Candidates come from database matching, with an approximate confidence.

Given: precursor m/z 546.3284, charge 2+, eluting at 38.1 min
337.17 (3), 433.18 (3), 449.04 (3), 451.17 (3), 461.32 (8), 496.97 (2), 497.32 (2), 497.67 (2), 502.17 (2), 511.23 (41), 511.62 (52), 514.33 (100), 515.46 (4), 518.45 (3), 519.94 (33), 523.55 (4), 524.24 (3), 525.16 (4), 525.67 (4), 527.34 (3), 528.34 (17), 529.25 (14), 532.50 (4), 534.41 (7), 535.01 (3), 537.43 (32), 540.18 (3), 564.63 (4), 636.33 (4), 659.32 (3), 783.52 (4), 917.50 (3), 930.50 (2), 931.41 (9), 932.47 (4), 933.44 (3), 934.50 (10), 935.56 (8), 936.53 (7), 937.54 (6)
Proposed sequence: [+304.2071]-QVVTGAGR
Est. probability: 98%
Mods: a TMTpro tag on the N-terminus
Elemental formula: C40[13C]7H83N13[15N]2O14
Precursor error: +0.3 ppm
Explained intensity: 36%
Bond coverage: 4 of 7
Observed mass: 1090.642 Da
Stretches of unproven order: T4-G7
Matched peaks:
ion	m/z
b1	433.18
y5	461.32
b2-H2O	514.33
b2	532.50
precursor-H2O^2+	537.43
y7	659.32
b7	917.50

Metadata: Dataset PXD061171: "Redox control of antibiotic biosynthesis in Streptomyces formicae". This sample is of Streptomyces formicae origin. Experimental condition: material: whole-cell biomass; medium: SFM agar; time: 5 days growth. The digestion used trypsin. Spectra were recorded on Orbitrap Eclipse using CID fragmentation. Fragment tolerance: 0.5 m/z.